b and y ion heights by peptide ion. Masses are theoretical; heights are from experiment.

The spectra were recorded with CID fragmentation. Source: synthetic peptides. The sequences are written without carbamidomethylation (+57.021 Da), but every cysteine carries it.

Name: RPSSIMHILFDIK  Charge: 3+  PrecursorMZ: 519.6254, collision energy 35
"147.113","1" <y1>;"171.100","1" <b3++>;"188.116","1" <y3++>;
"214.616","1" <b4++>;"254.161","1" <b2>;"260.197","22" <y2>;
"271.158","1" <b5++>;"318.192","1" <y5++>;"336.679","1" <b6++>;
"341.193","1" <b3>;"375.224","1" <y3>;"405.208","15" <b7++>;
"428.225","1" <b4>;"443.263","3" <y7++>;"461.750","19" <b8++>;
"508.784","1" <y8++>;"518.292","1" <b9++>;"522.292","1" <y4>;
"541.309","2" <b5>;"565.326","1" <y9++>;"591.826","3" <b10++>;
"608.842","1" <y10++>;"635.376","7" <y5>;"649.340","100" <b11++>;
"652.358","1" <y11++>;"672.350","7" <b6>;"700.884","1" <y12++>;
"705.882","1" <b12++>;"748.460","5" <y6>;"809.409","3" <b7>;
"885.519","1" <y7>;"922.493","1" <b8>;"1016.560","1" <y8>;
"1035.577","1" <b9>;"1297.672","1" <b11>

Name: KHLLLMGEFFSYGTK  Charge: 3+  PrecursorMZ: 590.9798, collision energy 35
"190.126","1" <b3++>;"248.160","3" <y2>;"266.161","5" <b2>;
"278.142","1" <y5++>;"303.210","2" <b5++>;"305.182","6" <y3>;
"351.676","6" <y6++>;"368.731","16" <b6++>;"379.245","14" <b3>;
"397.241","9" <b7++>;"425.211","31" <y7++>;"461.763","71" <b8++>;
"468.245","20" <y4>;"492.329","12" <b4>;"518.243","10" <y9++>;
"535.297","100" <b9++>;"555.277","55" <y5>;"583.763","18" <y10++>;
"605.413","21" <b5>;"608.831","44" <b10++>;"640.305","13" <y11++>;
"652.347","23" <b11++>;"696.847","19" <y12++>;"702.346","86" <y6>;
"733.879","4" <b12++>;"736.454","24" <b6>;"753.389","11" <y13++>;
"762.389","8" <b13++>;"793.475","11" <b7>;"812.913","13" <b14++>;
"821.919","6" <y14++>;"849.414","57" <y7>;"922.518","26" <b8>;
"978.457","8" <y8>;"1035.478","30" <y9>;"1069.586","7" <b9>;
"1166.519","6" <y10>;"1216.655","1" <b10>;"1279.603","1" <y11>

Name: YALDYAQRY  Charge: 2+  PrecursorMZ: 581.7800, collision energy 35
"182.081","3" <y1>;"235.108","62" <b2>;"269.143","1" <y4++>;
"338.182","28" <y2>;"348.192","17" <b3>;"350.674","4" <y5++>;
"408.188","1" <y6++>;"463.219","42" <b4>;"464.730","50" <y7++>;
"466.241","44" <y3>;"491.243","72" <b8++>;"500.248","4" <y8++>;
"537.278","75" <y4>;"626.282","26" <b5>;"697.319","17" <b6>;
"700.341","76" <y5>;"815.368","100" <y6>;"825.378","14" <b7>;
"928.452","99" <y7>;"981.479","13" <b8>;"999.489","10" <y8>